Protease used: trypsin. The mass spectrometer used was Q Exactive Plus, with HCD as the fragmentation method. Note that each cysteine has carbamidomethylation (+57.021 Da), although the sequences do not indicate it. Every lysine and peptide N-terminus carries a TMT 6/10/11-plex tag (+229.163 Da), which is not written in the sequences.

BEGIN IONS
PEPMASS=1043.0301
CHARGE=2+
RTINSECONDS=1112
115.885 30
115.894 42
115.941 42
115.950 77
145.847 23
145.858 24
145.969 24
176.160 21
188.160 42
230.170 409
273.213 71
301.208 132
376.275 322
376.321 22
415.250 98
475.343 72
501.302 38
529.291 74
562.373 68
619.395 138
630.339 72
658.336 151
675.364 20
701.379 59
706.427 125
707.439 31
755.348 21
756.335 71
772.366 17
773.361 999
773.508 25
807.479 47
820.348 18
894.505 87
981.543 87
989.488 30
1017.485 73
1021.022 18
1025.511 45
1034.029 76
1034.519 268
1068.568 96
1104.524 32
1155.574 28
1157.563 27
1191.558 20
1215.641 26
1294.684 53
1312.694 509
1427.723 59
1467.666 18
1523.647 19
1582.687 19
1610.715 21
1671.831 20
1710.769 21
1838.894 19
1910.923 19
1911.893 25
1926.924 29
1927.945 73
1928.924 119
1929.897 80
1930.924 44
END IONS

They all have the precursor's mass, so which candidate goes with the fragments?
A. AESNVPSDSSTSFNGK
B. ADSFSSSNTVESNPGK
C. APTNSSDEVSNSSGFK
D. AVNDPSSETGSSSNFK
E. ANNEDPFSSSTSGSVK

Answer: E
b and y ion matches: 2 for A, 2 for B, 2 for C, 2 for D and 21 for E.

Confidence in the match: firm
Assigned peaks: b5 773.361; y11 1312.694; tag ion 230.170; y1 376.275; precursor-NH3++ 1034.519; b4 658.336; y4 619.395; b1 301.208; y5 706.427; b2 415.250; y9 1068.568; y8 981.543; y7 894.505; precursor-H2O++ 1034.029; b3 529.291; b7 1017.485; a4 630.339; y2 475.343; b5-NH3 756.335; a1 273.213; y3 562.373; y12 1427.723; y11-H2O 1294.684; y6 807.479; a3 501.302; b8 1104.524; a7 989.488; y10 1215.641; b5-H2O 755.348; b14 1610.715; b9 1191.558